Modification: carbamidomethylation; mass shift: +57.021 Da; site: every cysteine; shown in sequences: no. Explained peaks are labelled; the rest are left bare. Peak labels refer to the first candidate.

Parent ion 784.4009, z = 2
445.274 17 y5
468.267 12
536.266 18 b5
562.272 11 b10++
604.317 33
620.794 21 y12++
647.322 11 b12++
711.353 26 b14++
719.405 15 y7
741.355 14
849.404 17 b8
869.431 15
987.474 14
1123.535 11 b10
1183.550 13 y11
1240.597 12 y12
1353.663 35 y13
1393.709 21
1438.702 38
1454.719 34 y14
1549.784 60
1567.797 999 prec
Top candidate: LTIGEGQQHHLGGAK + a sodium ion in place of a proton (+21.982 Da) (site open)
Assignment confidence: high, 90%
Source protein: Fibrinogen gamma chain (FGG, P02679)
Protein positions: 418-432

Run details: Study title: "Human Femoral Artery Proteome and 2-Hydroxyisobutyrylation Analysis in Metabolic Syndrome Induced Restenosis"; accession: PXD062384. Origin (species): Homo sapiens. Protease: trypsin. Instrument: timsTOF Pro. Processing: isotope clusters collapsed and converted to charge 1; other peaks left as measured.